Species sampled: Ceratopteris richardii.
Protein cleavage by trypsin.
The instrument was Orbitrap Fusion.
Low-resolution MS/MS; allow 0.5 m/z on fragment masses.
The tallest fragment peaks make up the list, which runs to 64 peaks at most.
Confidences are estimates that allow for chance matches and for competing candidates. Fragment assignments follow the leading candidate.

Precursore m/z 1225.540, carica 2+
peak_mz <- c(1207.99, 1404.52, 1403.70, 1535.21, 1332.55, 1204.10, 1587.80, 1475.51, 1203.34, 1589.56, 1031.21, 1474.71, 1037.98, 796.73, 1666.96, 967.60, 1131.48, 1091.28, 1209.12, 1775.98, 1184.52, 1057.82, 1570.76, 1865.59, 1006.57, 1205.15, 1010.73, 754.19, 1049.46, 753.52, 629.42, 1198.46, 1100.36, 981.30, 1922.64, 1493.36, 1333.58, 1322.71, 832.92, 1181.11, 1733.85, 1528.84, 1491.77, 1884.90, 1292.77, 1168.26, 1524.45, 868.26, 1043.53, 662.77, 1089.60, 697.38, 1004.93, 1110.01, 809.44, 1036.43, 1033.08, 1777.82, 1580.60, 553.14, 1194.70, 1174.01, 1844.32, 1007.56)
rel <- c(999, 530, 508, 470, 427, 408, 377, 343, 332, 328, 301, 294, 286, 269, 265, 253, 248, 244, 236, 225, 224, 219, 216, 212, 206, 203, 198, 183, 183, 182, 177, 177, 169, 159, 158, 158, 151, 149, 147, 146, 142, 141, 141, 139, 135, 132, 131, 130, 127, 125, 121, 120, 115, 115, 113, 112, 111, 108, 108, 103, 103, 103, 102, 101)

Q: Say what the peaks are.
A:
m/z 753.52: y5
m/z 868.26: y6
m/z 1031.21: y7
m/z 1203.34: y9
m/z 1332.55: y10
m/z 1403.70: y11
m/z 1474.71: y12
m/z 1587.80: y13
m/z 1775.98: y15
m/z 1570.76: y13-NH3
m/z 1333.58: y10 M+1
m/z 1404.52: y11 M+1

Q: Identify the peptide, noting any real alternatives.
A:
#1 GIDEIM[+15.9949]TSLAAEDGYDWQEYK | very high, 99%

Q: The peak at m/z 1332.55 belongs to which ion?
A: m/z 1332.55, ion y10, the last 10 residues (EDGYDWQEYK), charge 1+.

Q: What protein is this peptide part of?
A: Ferredoxin--NADP reductase, chloroplastic (KP509_04G111900, A0A8T2V472), residues 344 to 364.